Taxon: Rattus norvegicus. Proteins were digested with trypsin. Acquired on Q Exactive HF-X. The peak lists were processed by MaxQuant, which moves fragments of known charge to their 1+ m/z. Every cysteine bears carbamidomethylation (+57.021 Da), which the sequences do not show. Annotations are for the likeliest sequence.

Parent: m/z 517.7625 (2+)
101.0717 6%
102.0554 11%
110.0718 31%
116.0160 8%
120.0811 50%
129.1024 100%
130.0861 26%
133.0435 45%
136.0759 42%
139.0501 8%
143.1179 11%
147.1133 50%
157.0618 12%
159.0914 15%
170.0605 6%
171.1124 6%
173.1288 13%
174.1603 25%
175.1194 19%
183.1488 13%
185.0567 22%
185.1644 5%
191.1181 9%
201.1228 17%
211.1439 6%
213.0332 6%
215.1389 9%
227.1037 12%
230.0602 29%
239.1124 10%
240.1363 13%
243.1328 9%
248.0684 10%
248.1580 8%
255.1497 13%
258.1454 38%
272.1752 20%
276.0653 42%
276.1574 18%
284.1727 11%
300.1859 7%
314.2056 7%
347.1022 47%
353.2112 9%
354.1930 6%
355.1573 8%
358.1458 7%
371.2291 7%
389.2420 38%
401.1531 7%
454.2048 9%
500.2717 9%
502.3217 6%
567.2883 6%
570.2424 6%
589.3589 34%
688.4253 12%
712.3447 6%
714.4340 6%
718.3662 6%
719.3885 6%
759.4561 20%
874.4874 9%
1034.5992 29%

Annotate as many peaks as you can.
- imm(E), 102.0554
- y1-H2O, 129.1024
- y1-NH3, 130.0861
- a1, 133.0435
- y1, 147.1133
- a2, 248.0684
- y2-H2O, 258.1454
- b2, 276.0653
- y2, 276.1574
- int SIL, 314.2056
- b3, 347.1022
- y3-H2O, 371.2291
- y3, 389.2420
- y4, 502.3217
- y5, 589.3589
- y6, 688.4253
- y7, 759.4561
- y8, 874.4874

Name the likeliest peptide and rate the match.
CDAVSILEK 0.99

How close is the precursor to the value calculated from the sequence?
The m/z should be 517.7630 in theory, so the error is -0.9 ppm.